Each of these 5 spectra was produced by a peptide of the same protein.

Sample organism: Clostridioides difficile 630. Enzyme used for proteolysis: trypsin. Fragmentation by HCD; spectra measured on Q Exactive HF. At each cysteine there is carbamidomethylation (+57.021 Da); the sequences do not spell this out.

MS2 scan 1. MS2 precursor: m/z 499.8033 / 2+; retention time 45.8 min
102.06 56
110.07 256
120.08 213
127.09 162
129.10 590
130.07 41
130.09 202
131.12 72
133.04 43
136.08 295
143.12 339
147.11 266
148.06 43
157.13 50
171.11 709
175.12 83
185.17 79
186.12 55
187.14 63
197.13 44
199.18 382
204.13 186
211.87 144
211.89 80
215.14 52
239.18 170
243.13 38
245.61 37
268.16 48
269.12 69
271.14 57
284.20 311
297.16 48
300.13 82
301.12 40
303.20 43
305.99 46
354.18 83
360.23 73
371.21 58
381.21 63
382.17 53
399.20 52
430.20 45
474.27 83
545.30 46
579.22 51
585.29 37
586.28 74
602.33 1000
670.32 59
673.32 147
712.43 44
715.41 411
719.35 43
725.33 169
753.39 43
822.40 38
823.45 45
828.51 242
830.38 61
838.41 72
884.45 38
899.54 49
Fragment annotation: 147.11 [y1] | 204.13 [y2] | 303.20 [y3] | 360.23 [y4] | 474.27 [y5] | 545.30 [y6] | 602.33 [y7] | 715.41 [y8] | 899.54 [y10] | 171.11 [b2] | 284.20 [b3] | 129.10 [y1-H2O] | 130.09 [y1-NH3] | 186.12 [y2-H2O] | 585.29 [y7-NH3] | 143.12 [a2] | 300.13 [internal GANG]
Ranked matches:
1) VALIGANGVGK | secure

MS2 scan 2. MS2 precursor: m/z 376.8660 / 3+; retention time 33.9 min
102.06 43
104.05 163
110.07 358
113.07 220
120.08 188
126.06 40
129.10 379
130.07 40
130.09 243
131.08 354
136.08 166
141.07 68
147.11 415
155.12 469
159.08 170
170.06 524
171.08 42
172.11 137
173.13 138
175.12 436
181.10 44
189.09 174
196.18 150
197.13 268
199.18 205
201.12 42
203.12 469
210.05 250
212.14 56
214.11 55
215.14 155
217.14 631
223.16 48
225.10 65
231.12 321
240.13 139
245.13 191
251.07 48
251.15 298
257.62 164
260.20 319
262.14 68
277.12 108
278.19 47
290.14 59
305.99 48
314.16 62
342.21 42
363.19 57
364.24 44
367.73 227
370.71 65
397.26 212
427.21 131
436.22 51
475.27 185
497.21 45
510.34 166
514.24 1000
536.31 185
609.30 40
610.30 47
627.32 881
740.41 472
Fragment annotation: 175.12 [y1] | 290.14 [y2] | 427.21 [y3] | 214.11 [y3 2+] | 514.24 [y4] | 257.62 [y4 2+] | 627.32 [y5] | 314.16 [y5 2+] | 740.41 [y6] | 370.71 [y6 2+] | 436.22 [y7 2+] | 159.08 [b2] | 497.21 [y4-NH3] | 609.30 [y5-H2O] | 610.30 [y5-NH3] | 141.07 [b2-H2O] | 240.13 [b3-H2O] | 131.08 [a2] | 104.05 [imm M] | 110.07 [imm H]
Ranked matches:
1) GTVMLISHDR | secure

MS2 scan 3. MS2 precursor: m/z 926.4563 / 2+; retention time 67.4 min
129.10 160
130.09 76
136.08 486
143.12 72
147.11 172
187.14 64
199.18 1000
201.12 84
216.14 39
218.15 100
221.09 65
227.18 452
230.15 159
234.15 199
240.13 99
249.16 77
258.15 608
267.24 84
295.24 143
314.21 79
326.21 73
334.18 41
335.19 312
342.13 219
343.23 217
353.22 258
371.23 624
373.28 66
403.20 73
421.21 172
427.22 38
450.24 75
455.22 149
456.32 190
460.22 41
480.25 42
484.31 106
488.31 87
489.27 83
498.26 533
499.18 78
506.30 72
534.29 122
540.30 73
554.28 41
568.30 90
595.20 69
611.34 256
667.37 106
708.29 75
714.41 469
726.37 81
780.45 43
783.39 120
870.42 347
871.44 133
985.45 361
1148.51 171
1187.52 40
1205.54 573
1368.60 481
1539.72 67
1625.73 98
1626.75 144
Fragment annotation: 147.11 [y1] | 234.15 [y2] | 335.19 [y3] | 498.26 [y4] | 611.34 [y5] | 726.37 [y6] | 783.39 [y7] | 870.42 [y8] | 985.45 [y9] | 1148.51 [y10] | 1205.54 [y11] | 1368.60 [y12] | 1625.73 [y15] | 227.18 [b2] | 314.21 [b3] | 371.23 [b4] | 484.31 [b5] | 129.10 [y1-H2O] | 130.09 [y1-NH3] | 216.14 [y2-H2O] | 480.25 [y4-H2O] | 1187.52 [y11-H2O] | 353.22 [b4-H2O] | 199.18 [a2] | 343.23 [a4] | 456.32 [a5] | 201.12 [internal IS] | 221.09 [internal YG] | 240.13 [internal ISG-H2O] | 258.15 [internal ISG] | 334.18 [internal GIY] | 421.21 [internal SGIY] | 499.18 [internal YGYD] | 136.08 [imm Y]
Ranked matches:
1) IISGIYGYDSGDIYTSK | secure

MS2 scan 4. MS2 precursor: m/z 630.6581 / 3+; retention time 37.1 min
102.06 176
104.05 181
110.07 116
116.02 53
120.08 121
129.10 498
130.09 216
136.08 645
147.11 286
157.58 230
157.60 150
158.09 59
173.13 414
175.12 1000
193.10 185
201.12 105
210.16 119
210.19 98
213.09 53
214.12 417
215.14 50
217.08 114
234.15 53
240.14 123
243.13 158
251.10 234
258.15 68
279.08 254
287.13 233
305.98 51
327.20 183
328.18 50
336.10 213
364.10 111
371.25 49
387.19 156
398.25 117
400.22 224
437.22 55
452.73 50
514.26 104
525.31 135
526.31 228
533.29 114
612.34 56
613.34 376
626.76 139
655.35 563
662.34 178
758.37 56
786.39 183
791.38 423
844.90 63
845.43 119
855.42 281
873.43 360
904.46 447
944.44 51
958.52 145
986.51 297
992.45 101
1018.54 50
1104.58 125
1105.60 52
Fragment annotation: 147.11 [y1] | 533.29 [y4] | 662.34 [y5] | 791.38 [y6] | 904.46 [y7] | 452.73 [y7 2+] | 1104.58 [y9] | 398.25 [b3] | 526.31 [b4] | 655.35 [b5] | 328.18 [b5 2+] | 786.39 [b6] | 873.43 [b7] | 437.22 [b7 2+] | 986.51 [b8] | 129.10 [y1-H2O] | 130.09 [y1-NH3] | 258.15 [y2-H2O] | 387.19 [y3-H2O] | 855.42 [b7-H2O] | 845.43 [a7] | 958.52 [a8] | 102.06 [imm E] | 104.05 [imm M]
Ranked matches:
1) RQIQEMSIIEEKEEK | secure

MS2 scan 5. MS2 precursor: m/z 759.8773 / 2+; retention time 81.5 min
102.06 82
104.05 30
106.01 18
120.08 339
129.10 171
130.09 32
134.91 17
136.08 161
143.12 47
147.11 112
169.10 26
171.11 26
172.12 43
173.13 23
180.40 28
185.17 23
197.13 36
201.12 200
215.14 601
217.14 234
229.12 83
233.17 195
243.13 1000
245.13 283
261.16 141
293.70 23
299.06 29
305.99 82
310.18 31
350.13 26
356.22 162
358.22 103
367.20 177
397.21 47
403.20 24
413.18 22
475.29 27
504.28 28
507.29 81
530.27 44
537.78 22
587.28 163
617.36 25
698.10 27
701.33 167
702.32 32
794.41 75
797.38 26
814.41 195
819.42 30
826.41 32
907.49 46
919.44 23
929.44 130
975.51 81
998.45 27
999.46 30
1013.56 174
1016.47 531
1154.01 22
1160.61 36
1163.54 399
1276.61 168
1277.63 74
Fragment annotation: 147.11 [y1] | 310.18 [y2] | 367.20 [y3] | 530.27 [y4] | 587.28 [y5] | 701.33 [y6] | 814.41 [y7] | 929.44 [y8] | 1016.47 [y9] | 1163.54 [y10] | 1276.61 [y11] | 243.13 [b2] | 356.22 [b3] | 129.10 [y1-H2O] | 130.09 [y1-NH3] | 797.38 [y7-NH3] | 998.45 [y9-H2O] | 215.14 [a2] | 201.12 [internal DL-CO] | 229.12 [internal DL] | 233.17 [internal LF-CO] | 261.16 [internal LF] | 350.13 [internal FSD] | 102.06 [imm E] | 120.08 [imm F] | 136.08 [imm Y]
Ranked matches:
1) LELFSDLNGYGYK | secure

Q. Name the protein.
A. ABC-type transport system, ATP-binding protein (CD630_01700, Q18CQ9).

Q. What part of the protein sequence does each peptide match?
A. IISGIYGYDSGDIYTSK (48-64), LELFSDLNGYGYK (131-143), GTVMLISHDR (214-223), VALIGANGVGK (361-371), RQIQEMSIIEEKEEK (539-553).

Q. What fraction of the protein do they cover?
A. In residues: 66 of 637, or 10%.